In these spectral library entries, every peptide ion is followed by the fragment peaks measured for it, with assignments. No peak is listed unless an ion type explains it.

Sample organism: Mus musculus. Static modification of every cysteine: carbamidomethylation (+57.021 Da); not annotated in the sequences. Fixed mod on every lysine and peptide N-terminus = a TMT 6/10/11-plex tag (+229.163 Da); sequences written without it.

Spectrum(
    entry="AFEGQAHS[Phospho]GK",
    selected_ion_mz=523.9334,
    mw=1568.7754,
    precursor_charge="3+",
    data=[(833.439, 328, "b6"), (816.412, 38, "b6-NH3"), (805.441, 128, "a6"), (762.401, 717, "b5"), (734.406, 300, "a5"), (710.417, 62, "y5-H3PO4"), (639.380, 245, "y4-H3PO4"), (634.342, 357, "b4"), (600.297, 102, "y3"), (577.320, 384, "b3"), (549.325, 67, "a3"), (502.320, 673, "y3-H3PO4"), (491.609, 172, "p-H3PO4+++ 13C"), (491.275, 110, "p-H3PO4+++"), (448.277, 255, "b2"), (433.299, 502, "y2"), (420.282, 47, "a2"), (376.277, 388, "y1"), (369.182, 134, "y4++"), (355.712, 65, "y5-H3PO4++"), (320.193, 261, "y4-H3PO4++"), (301.208, 210, "b1"), (273.213, 72, "a1"), (230.171, 698, "tag ion"), (209.104, 94, "int AH"), (186.088, 51, "int GQ"), (181.109, 61, "int AH-CO"), (120.081, 73, "immonium F"), (110.072, 999, "immonium H")]
)
Estimated probability: 99%

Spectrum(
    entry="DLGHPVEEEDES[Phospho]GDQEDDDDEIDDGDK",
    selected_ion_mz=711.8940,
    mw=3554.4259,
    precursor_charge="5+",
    data=[(977.531, 75, "b7"), (860.883, 175, "b14-H3PO4++"), (848.487, 119, "b6"), (820.492, 66, "a6"), (803.370, 51, "b13-H3PO4++"), (778.382, 430, "y5"), (760.371, 123, "y5-H2O"), (699.287, 94, "int PVEEED"), (675.826, 257, "b10++"), (666.821, 51, "b10-H2O++"), (663.354, 302, "y4"), (652.365, 999, "b4"), (624.370, 410, "a4"), (618.312, 127, "b9++"), (553.790, 177, "b8++"), (548.327, 581, "y3"), (515.305, 442, "b3"), (491.305, 231, "y2"), (489.268, 200, "b7++"), (458.283, 93, "b2"), (455.215, 69, "int PVEE"), (424.747, 136, "b6++"), (376.277, 981, "y1"), (375.212, 73, "b5++"), (346.089, 103, "int DDD"), (345.198, 161, "b1"), (326.686, 221, "b4++"), (326.172, 93, "int PVE"), (245.078, 149, "int ED"), (231.062, 276, "int DD"), (230.171, 427, "tag ion"), (229.119, 53, "int VE"), (227.067, 86, "int ED-H2O"), (203.067, 153, "int DD-CO"), (197.129, 129, "int PV"), (169.134, 154, "int PV-CO"), (110.072, 115, "immonium H")]
)
Estimated probability: 99%

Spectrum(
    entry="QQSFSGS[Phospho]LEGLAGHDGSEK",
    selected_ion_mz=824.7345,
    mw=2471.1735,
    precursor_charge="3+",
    data=[(1345.698, 96, "b11-H3PO4"), (1232.615, 290, "b10-H3PO4"), (1175.591, 135, "b9-H3PO4"), (1046.552, 140, "b8-H3PO4"), (1029.520, 176, "y8"), (958.482, 249, "y7"), (933.465, 388, "b7-H3PO4"), (901.462, 171, "y6"), (864.442, 128, "b6"), (807.422, 294, "b5"), (764.401, 854, "y5"), (746.389, 71, "y5-H2O"), (720.390, 355, "b4"), (702.378, 72, "b4-H2O"), (692.394, 122, "a4"), (649.374, 909, "y4"), (592.352, 174, "y3"), (573.321, 324, "b3"), (555.311, 84, "b3-H2O"), (545.326, 68, "a3"), (515.263, 65, "y8++"), (505.320, 180, "y2"), (486.289, 316, "b2"), (479.745, 71, "y7++"), (451.233, 206, "y6++"), (381.154, 73, "int AGHD"), (376.277, 495, "y1"), (358.230, 260, "b1"), (330.234, 128, "a1"), (310.115, 100, "int GHD"), (299.172, 83, "int GLAG"), (253.094, 196, "int HD"), (230.171, 999, "tag ion"), (195.088, 216, "int GH"), (171.114, 127, "int GL"), (167.093, 134, "int GH-CO"), (120.081, 224, "immonium F"), (110.072, 765, "immonium H")]
)
Estimated probability: 98%